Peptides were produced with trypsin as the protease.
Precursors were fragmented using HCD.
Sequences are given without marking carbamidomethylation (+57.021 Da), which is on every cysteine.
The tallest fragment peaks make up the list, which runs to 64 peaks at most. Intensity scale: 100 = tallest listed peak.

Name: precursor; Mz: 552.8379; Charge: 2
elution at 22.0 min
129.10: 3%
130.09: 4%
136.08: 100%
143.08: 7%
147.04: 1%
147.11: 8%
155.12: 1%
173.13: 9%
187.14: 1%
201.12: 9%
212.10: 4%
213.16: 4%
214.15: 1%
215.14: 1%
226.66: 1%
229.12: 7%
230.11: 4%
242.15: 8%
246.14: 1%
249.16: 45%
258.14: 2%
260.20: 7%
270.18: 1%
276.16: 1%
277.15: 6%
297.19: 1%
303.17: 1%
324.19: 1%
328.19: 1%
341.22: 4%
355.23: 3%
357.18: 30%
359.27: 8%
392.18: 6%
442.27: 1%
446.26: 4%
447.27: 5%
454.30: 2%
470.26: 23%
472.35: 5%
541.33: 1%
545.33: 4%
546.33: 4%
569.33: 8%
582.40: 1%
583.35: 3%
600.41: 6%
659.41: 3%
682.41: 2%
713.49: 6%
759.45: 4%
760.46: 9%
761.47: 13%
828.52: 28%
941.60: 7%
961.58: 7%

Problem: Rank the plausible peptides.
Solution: YLDIQIVLK
Conf.: almost certain

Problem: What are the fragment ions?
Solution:
147.11: y1
260.20: y2
359.27: y3
472.35: y4
600.41: y5
713.49: y6
828.52: y7
941.60: y8
277.15: b2
392.18: b3
129.10: y1-H2O
130.09: y1-NH3
249.16: a2
201.12: int. LD-CO
213.16: int. IV
214.15: int. IQ-CO
229.12: int. LD
242.15: int. IQ
341.22: int. QIV
355.23: int. IQI
357.18: int. DIQ
454.30: int. IQIV
470.26: int. LDIQ
136.08: imm. Y

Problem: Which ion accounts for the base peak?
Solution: Ion: imm. Y. m/z: 136.08. Corresponds to the immonium ion of tyrosine.